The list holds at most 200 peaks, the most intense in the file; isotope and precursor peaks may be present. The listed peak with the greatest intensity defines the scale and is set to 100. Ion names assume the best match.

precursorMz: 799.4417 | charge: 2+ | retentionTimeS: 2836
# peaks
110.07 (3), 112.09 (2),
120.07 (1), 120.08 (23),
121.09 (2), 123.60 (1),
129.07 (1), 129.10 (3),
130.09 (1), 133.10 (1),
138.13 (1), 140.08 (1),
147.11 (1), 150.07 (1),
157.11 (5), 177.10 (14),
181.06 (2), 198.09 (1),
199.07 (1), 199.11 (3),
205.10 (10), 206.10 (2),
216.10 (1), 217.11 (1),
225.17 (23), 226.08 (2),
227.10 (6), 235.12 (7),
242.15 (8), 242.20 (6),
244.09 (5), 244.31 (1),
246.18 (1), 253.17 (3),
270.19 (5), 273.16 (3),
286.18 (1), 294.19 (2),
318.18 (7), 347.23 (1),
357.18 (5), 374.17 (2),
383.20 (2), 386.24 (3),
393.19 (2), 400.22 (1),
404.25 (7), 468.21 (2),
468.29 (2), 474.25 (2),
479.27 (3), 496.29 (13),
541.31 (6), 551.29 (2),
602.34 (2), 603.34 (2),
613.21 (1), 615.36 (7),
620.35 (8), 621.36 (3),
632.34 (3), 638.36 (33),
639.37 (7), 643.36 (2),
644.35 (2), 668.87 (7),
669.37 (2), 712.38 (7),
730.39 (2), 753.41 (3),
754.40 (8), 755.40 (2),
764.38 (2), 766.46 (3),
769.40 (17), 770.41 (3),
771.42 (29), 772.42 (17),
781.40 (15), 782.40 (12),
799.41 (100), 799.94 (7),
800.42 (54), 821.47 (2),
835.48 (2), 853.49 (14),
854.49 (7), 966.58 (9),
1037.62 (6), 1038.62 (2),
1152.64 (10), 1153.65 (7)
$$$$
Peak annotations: 110.07: imm(H) | 120.08: imm(F) | 121.09: imm(F) isotope | 129.10: y_1-H2O | 130.09: y_1-NH3 | 147.11: y_1 | 177.10: a_2 | 205.10: b_2 | 206.10: b_2 isotope | 216.10: int. QD-CO | 235.12: int. PH | 242.15: int. LQ | 244.09: int. QD | 246.18: y_2 | 318.18: b_3 | 347.23: y_3 | 357.18: int. LQD | 386.24: y_4-H2O | 393.19: int. PHGT | 404.25: y_4 | 541.31: y_5 | 620.35: y_6-H2O | 621.36: y_6-H2O isotope | 632.34: y_12-NH3 2+ | 638.36: y_6 | 639.37: y_6 isotope | 766.46: y_7 | 835.48: y_8-H2O | 853.49: y_8 | 854.49: y_8 isotope | 966.58: y_9 | 1037.62: y_10 | 1038.62: y_10 isotope | 1152.64: y_11 | 1153.65: y_11 isotope
Assignment: GFLQDALSKPHGTVK (98%)
Calculated monoisotopic mass: 1596.8624 Da | Intensity explained: 36% | Cleavages seen: 13 of 14 | Protein: Aspartate--tRNA ligase, mitochondrial (DARS2, Q6PI48) | Species: Homo sapiens | Precursor neutral mass: 1596.869 Da | Residues the ladder does not order: G1-F2

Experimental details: The material is from Homo sapiens. The fragments were produced by HCD.